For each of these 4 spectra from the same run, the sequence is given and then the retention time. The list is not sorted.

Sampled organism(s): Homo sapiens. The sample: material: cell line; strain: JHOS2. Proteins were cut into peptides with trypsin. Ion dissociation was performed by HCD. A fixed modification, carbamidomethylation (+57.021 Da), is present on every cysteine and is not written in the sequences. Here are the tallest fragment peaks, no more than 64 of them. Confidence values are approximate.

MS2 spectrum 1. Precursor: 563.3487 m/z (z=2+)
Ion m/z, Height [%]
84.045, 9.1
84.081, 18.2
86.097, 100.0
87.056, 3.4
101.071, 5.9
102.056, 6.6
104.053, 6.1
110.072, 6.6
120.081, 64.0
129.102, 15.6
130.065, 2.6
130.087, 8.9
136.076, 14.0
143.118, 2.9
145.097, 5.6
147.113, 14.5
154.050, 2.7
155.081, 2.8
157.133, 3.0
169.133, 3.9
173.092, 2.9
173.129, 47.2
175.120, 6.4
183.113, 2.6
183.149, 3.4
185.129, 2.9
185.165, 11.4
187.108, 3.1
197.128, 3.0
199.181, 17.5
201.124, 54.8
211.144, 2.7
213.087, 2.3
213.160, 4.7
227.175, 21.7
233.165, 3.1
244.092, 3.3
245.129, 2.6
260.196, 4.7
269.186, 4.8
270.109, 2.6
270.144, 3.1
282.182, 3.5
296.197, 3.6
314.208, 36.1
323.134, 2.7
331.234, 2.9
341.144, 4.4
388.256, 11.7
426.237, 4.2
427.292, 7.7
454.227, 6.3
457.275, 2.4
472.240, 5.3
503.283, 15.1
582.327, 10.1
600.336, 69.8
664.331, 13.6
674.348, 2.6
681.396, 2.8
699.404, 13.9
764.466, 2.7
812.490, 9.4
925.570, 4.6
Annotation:
84.081: immonium K-NH3
86.097: immonium L/I
129.102: y1-H2O
130.087: y1-NH3
147.113: y1
157.133: internal-AL-CO
169.133: internal-VP-CO
173.129: a2
183.113: b2-H2O
185.129: internal-AL
185.165: internal-LV-CO
197.128: internal-VP
199.181: internal-LL-CO
201.124: b2
213.087: internal-PN[+0.9840]
213.160: internal-LV
227.175: internal-LL
244.092: internal-N[+0.9840]GA
260.196: y2
270.109: internal-PN[+0.9840]G
296.197: b3-H2O
314.208: b3
331.234: y3
341.144: internal-PN[+0.9840]GA
388.256: y4
427.292: b4
454.227: internal-PN[+0.9840]GAL
503.283: y5
600.336: y6
699.404: y7
812.490: y8
925.570: y9
Suggested sequence: SLLLVPN[+0.9840]GALK
Probability correct: 0.99
Lower-ranked matches: none
RT (min): 163.1

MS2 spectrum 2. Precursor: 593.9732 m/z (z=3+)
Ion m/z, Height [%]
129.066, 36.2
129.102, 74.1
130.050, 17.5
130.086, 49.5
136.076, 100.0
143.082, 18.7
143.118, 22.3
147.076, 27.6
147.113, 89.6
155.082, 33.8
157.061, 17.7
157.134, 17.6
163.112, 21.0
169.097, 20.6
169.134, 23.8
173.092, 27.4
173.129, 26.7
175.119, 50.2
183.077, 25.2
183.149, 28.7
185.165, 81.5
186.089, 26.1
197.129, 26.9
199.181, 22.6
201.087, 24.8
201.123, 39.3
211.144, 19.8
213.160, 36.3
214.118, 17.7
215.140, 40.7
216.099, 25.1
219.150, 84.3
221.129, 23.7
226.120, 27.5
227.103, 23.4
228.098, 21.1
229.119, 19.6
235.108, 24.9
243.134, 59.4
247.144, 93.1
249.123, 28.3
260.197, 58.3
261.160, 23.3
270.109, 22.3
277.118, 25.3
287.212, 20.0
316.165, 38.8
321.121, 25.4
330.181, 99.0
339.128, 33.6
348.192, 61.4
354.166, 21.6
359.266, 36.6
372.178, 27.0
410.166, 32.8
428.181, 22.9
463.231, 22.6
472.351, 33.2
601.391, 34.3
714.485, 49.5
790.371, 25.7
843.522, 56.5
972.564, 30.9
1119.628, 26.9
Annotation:
129.102: y1-H2O
130.086: y1-NH3
147.113: y1
173.092: a2
183.077: b2-H2O
201.087: b2
260.197: y2
270.109: b3-H2O
354.166: internal-EEL-H2O
359.266: y3
372.178: internal-EEL
428.181: b5-H2O
472.351: y4
601.391: y5
714.485: y6
843.522: y7
972.564: y8
1119.628: y9
Suggested sequence: EASSASQFEELEIVLK
Probability correct: 0.99
Lower-ranked matches: none
RT (min): 198.2

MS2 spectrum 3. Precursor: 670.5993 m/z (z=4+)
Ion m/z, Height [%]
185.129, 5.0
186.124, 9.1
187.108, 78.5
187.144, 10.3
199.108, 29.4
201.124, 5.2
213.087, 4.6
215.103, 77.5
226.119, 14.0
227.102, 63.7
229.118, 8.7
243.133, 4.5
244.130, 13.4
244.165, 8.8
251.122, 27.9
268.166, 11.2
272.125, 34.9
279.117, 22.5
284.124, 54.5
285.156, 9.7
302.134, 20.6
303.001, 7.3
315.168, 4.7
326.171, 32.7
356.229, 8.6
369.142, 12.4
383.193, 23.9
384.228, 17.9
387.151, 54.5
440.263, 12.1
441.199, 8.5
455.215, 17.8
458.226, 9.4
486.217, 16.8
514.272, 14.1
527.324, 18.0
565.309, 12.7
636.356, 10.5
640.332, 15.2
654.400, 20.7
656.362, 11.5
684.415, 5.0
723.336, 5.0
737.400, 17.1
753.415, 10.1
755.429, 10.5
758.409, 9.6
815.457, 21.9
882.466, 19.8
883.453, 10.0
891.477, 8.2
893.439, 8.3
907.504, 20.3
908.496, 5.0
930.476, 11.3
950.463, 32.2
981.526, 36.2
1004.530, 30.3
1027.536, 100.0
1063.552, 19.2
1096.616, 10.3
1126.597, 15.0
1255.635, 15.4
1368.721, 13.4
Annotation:
244.130: a3
244.165: y2
272.125: b3
284.124: internal-DVS-H2O
302.134: internal-DVS
315.168: internal-EGK
326.171: internal-VPE
369.142: b4-H2O
387.151: b4
440.263: y4-NH3
441.199: internal-EVPD
455.215: internal-PEVE
458.226: a5
486.217: b5
514.272: y9++
640.332: internal-PEVEGK
684.415: y6
815.457: y7
882.466: y16-H2O++
891.477: y16++
930.476: y8
1004.530: y18++
1027.536: y9
1126.597: y10
1255.635: y11
1368.721: y12
Suggested sequence: GDVDVSVPEVEGKLEVPDMNIRGPK
Probability correct: 0.99
Lower-ranked matches: none
RT (min): 173.1

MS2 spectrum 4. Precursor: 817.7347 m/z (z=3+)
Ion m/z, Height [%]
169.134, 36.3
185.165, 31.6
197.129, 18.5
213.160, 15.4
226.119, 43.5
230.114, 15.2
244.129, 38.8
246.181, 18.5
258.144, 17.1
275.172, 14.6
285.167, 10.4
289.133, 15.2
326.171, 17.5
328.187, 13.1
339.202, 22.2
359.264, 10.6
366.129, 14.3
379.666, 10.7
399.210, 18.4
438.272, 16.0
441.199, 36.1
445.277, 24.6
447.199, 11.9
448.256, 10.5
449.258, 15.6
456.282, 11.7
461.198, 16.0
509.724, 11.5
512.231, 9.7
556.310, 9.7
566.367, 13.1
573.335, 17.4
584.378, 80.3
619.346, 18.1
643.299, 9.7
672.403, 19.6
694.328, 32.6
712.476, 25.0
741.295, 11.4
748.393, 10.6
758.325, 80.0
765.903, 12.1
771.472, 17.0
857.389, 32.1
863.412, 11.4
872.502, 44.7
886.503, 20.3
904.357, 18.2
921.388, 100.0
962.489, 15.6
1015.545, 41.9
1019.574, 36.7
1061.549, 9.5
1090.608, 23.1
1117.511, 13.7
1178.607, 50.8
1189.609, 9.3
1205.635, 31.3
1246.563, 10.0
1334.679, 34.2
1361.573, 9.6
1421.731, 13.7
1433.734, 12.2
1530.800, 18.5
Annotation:
169.134: internal-PV-CO
185.165: internal-LV-CO
197.129: internal-PV
213.160: internal-LV
226.119: internal-PQ
246.181: y2
285.167: b2
289.133: internal-CK
326.171: internal-PVE
339.202: internal-PQL
359.264: y3
379.666: b6++
399.210: b3
438.272: internal-PQLV
441.199: internal-PVED
461.198: b7++
509.724: b8++
584.378: y5
643.299: b5
694.328: b6-CH4SO
712.476: y6
741.295: b6-NH3
758.325: b6
765.903: y13++
857.389: b7-CH4SO
872.502: y7
904.357: b7-NH3
921.388: b7
1019.574: y8
1090.608: y9
1117.511: b9
1205.635: y10
1246.563: b10
1334.679: y11
1361.573: b11
1433.734: y12
1530.800: y13
Suggested sequence: QRNPM[+15.9949]DYPVEDAFCKPQLVK
Probability correct: 0.99
Lower-ranked matches: none
RT (min): 117.6